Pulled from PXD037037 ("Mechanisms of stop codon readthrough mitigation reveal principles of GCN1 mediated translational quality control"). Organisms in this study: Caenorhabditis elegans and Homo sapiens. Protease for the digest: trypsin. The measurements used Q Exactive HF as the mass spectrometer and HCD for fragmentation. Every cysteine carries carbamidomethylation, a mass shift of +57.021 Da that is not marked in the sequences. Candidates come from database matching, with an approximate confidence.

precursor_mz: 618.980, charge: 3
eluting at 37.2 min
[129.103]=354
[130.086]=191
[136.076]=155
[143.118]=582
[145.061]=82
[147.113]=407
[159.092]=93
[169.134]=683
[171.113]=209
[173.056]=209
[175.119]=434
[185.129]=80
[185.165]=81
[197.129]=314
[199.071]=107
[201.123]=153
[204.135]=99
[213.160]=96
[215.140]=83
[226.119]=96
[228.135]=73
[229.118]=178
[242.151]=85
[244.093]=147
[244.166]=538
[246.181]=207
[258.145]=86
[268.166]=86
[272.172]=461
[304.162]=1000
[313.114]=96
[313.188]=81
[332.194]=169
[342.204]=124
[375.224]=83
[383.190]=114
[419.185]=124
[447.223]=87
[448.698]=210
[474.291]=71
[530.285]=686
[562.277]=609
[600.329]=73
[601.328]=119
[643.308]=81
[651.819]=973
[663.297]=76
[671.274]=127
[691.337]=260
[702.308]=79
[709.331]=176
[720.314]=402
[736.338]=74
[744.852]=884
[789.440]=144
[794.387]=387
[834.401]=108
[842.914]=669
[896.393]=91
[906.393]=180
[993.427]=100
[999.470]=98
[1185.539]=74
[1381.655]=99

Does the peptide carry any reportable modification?
No, none.

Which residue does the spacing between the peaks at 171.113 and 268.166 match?
Gap: 97.053 | Match: proline (P) | Residue mass: 97.053

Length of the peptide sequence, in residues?
Peptide length = 16 residues.

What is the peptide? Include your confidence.
- AVPVADLRHPQHDDER, probability 0.99

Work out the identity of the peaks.
175.119 = y(1); 304.162 = y(2); 419.185 = y(3); 671.274 = y(5); 896.393 = y(7); 448.698 = y(7)++; 651.819 = y(10)++; 709.331 = y(11)++; 744.852 = y(12)++; 794.387 = y(13)++; 842.914 = y(14)++; 562.277 = y(14)+++; 171.113 = b(2); 268.166 = b(3); 643.308 = y(10)-NH3++; 736.338 = y(12)-NH3++; 834.401 = y(14)-NH3++; 143.118 = a(2); 169.134 = internal VP-CO; 197.129 = internal VP; 201.123 = internal DL-CO; 226.119 = internal PQ; 229.118 = internal DL; 383.190 = internal PVAD